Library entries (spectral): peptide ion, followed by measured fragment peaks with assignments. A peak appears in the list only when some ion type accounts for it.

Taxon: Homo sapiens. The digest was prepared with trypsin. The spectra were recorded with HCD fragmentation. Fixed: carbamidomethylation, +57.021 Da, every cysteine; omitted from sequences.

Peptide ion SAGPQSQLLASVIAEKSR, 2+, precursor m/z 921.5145
* 226.1196=12 <internal PQ>
* 262.1491=9 <y2>
* 283.1396=13 <internal GPQ>
* 390.2473=10 <y3>
* 519.2912=11 <y4>
* 590.3293=18 <y5>
* 639.2798=13 <b7-NH3>
* 656.3104=12 <b7>
* 703.4141=19 <y6>
* 802.4911=13 <y7>
* 813.9673=39 <y15^2+>
* 842.4671=38 <y16^2+>
* 889.5116=56 <y8>
* 960.5483=100 <y9>
* 1073.6367=82 <y10>
* 1186.7159=67 <y11>
* 1401.8160=40 <y13>
ID confidence: 99%

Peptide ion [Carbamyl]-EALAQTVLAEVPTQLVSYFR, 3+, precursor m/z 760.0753
* 157.1335=5 <internal AL-CO>
* 171.1126=7 <internal PT-CO>
* 173.0556=51 <b1>
* 173.0917=2 <internal AE-CO>
* 173.1282=4 <internal TV-CO>
* 175.1191=10 <y1>
* 181.0976=3 <internal PT-H2O>
* 183.1128=4 <internal TV-H2O>
* 185.1283=11 <internal AL>
* 185.1637=2 <internal VL-CO>
* 187.1073=3 <internal VS>
* 197.1277=2 <internal VP>
* 199.1078=7 <internal PT>
* 200.1029=5 <internal AQ>
* 201.0863=9 <internal AE>
* 201.1230=7 <internal TV>
* 212.1015=5 <internal QT-H2O>
* 213.1595=3 <internal VL>
* 216.0971=4 <a2>
* 229.1172=2 <internal EV>
* 230.1129=6 <internal QT>
* 242.1489=3 <internal QL>
* 244.0926=74 <b2>
* 283.1396=6 <internal AQT-H2O>
* 296.1948=2 <internal TVL-H2O>
* 300.1553=4 <internal AEV>
* 301.1491=4 <internal AQT>
* 309.1551=9 <internal PTQ-H2O>
* 313.1869=3 <internal LAQ>
* 314.1711=6 <internal LAE>
* 314.2072=3 <internal TVL>
* 322.1867=4 <y2>
* 327.1660=10 <internal PTQ>
* 329.1816=14 <a3>
* 339.1635=2 <b3-H2O>
* 357.1767=37 <b3>
* 413.2387=5 <internal VLAE>
* 428.2126=20 <b4>
* 440.2525=6 <internal PTQL>
* 485.2467=6 <y3>
* 539.3150=5 <internal PTQLV>
* 555.7965=3 <y9^2+>
* 572.2819=24 <y4>
* 639.3088=20 <b6-H2O>
* 657.3178=10 <b6>
* 671.3504=22 <y5>
* 738.3759=23 <b7-H2O>
* 756.3826=5 <b7>
* 784.4349=17 <y6>
* 869.4796=6 <b8>
* 895.4702=2 <y7-NH3>
* 912.4974=14 <y7>
* 1013.5425=13 <y8>
* 1092.5957=8 <y9-H2O>
* 1093.5792=7 <y9-NH3>
* 1110.5938=100 <y9>
* 1209.6615=10 <y10>
* 1338.7024=8 <y11>
* 1409.7327=9 <y12>
ID confidence: 99%